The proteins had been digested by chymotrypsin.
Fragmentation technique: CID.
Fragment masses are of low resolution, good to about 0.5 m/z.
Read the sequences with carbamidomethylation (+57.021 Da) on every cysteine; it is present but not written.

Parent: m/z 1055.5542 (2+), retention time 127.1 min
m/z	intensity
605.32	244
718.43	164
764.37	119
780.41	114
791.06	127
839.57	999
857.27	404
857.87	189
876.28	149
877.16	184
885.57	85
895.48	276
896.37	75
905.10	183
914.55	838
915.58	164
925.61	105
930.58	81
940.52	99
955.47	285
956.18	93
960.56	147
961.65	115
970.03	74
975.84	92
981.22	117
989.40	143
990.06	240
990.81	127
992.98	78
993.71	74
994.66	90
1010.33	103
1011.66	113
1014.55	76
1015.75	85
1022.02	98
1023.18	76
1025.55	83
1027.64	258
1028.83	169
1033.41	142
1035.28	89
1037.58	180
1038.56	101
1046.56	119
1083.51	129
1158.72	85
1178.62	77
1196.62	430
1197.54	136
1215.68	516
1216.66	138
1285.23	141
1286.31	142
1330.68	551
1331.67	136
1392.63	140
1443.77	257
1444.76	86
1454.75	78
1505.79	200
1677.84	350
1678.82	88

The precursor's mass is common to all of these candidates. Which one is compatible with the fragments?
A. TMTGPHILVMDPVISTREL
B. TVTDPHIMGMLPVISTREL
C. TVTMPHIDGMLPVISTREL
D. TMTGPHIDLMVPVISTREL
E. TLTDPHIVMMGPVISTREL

C

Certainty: confident
Assigned peaks: y5 = 605.32; y6 = 718.43; y8 = 914.55; y9 = 1027.64; y10 = 1158.72; y11 = 1215.68; y12 = 1330.68; y13 = 1443.77; y14²⁺ = 791.06; y15 = 1677.84; y15²⁺ = 839.57; y16²⁺ = 905.10; y17²⁺ = 955.47; b7 = 780.41; b8 = 895.48; b10 = 1083.51; b11 = 1196.62; b13 = 1392.63; b14 = 1505.79; b17²⁺ = 925.61; b18²⁺ = 990.06; b11-H2O = 1178.62; p-H2O²⁺ = 1046.56; b8 13C = 896.37; y8 13C = 915.58; y9 13C = 1028.83; b11 13C = 1197.54; y11 13C = 1216.66; y12 13C = 1331.67; y13 13C = 1444.76; y15 13C = 1678.82